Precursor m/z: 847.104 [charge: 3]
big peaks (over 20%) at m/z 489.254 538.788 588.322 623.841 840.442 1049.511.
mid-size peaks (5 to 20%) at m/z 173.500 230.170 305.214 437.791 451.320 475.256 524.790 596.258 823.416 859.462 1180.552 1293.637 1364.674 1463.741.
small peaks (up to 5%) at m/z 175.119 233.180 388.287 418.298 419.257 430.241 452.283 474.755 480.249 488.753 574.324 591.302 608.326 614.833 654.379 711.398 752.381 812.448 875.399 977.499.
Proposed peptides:
1. (+304.21)-TFTGEHVVALMPEAGSPQHAR - firm, 99%
PTMs: a TMTpro tag on the N-terminus; Elemental formula: C105[13C]7H176N30[15N]2O33S; Share of listed intensity explained: 79%; Organism: Rattus norvegicus; Observed mass: 2538.290 Da; Residues whose order the peaks leave open: T1-T3, P12-E13, G15-S16, P17-A20
Peak assignments: 175.119 y1, 305.214 cleaved tag, 480.249 b6-H2O++, 489.254 b6++, 538.788 b7++, 588.322 b8++, 591.302 y5-NH3, 608.326 y5, 614.833 b9-H2O++, 623.841 b9++, 654.379 b3, 711.398 b4, 752.381 y7, 812.448 a5, 823.416 y8, 840.442 b5, 977.499 b6, 1049.511 y10, 1180.552 y11, 1293.637 y12, 1364.674 y13, 1463.741 y14

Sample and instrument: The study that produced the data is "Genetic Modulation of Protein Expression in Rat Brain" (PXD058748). Sample: Rattus norvegicus. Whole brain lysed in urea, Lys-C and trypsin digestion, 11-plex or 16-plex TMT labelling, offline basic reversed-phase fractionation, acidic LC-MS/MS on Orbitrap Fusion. The digestion used trypsin. Peptides were fragmented with HCD and the spectra were recorded on Orbitrap Fusion.